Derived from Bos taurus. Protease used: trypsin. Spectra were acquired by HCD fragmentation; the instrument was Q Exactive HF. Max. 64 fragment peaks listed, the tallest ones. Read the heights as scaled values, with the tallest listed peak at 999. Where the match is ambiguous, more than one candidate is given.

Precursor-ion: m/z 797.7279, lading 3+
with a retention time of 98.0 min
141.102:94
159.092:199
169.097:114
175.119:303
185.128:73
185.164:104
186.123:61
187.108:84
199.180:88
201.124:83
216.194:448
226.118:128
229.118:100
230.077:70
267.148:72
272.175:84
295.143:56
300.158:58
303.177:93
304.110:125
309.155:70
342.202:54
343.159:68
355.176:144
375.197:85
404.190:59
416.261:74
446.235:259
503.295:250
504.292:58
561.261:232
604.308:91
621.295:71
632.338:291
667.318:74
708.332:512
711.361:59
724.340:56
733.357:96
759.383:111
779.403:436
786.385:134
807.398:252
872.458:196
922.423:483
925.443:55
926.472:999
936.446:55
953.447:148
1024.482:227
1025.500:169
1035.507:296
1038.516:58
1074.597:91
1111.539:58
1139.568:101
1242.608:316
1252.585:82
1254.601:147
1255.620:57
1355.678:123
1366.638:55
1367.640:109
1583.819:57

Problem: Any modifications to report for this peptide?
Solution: No, none.

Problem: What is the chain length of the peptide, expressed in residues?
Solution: Residues: 22.

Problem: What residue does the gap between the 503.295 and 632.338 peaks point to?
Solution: A gap of 129.043 fits glutamate (E), residue mass 129.043.

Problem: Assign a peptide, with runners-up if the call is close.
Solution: {"APWPSGAGTQALDNVFFESLQR": 0.99}

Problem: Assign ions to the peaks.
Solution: a2 141.102 | W immonium 159.092 | b2 169.097 | y1 175.119 | int AL 185.128 | int SL 201.124 | int LD 229.118 | int DN 230.077 | int FF-CO 267.148 | int FF 295.143 | y2 303.177 | int LDN 343.159 | b3 355.176 | y3 416.261 | y4 503.295 | y5 632.338 | b7 667.318 | y12-NH3²⁺ 711.361 | b8 724.340 | y6 779.403 | y7 926.472 | b10 953.447 | b11 1024.482 | b13 1252.585 | y10 1254.601 | b14 1366.638

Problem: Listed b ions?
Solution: b2, b3, b7, b8, b10, b11, b13 and b14.